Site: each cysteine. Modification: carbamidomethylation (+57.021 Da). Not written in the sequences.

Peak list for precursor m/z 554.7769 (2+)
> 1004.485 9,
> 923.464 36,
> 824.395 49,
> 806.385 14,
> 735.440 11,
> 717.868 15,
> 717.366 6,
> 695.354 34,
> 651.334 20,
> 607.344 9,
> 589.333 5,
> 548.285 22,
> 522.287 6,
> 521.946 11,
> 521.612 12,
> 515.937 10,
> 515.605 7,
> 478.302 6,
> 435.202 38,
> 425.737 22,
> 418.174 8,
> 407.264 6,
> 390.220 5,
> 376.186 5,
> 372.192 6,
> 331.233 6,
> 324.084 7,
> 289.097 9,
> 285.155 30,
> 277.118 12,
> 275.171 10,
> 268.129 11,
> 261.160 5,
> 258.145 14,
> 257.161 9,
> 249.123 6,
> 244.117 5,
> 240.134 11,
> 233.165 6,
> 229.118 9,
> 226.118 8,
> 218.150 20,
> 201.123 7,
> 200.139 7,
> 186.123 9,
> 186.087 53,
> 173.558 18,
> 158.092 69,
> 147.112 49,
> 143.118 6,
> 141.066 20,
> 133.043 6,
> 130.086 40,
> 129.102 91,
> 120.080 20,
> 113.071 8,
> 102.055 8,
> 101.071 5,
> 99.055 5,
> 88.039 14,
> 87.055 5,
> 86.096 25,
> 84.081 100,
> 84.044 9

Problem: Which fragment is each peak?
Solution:
84.081 → immonium K-NH3
129.102 → y_1-H2O+
158.092 → a_2+
186.087 → b_2+
824.395 → y_6+
147.112 → y_1+
130.086 → y_1-NH3+
435.202 → y_3+
923.464 → y_7+
695.354 → y_5+
285.155 → b_3+
86.096 → immonium L/I
548.285 → y_4+
120.080 → immonium F
806.385 → y_6-H2O+
258.145 → y_2-NH3+
277.118 → internal-EF
268.129 → b_3-NH3+
275.171 → y_2+
229.118 → internal-VE
257.161 → a_3+
289.097 → internal-CQ
84.044 → immonium E-H2O
102.055 → immonium E
418.174 → y_3-NH3+
201.123 → internal-VE-CO
249.123 → internal-EF-CO
233.165 → internal-FL-CO
133.043 → immonium C(cam)
87.055 → a_1+
261.160 → internal-FL
101.071 → immonium Q
376.186 → internal-VEF

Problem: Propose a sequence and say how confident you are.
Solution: NAVEFLCQK (confidence 0.99)

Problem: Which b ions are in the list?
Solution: b2 and b3.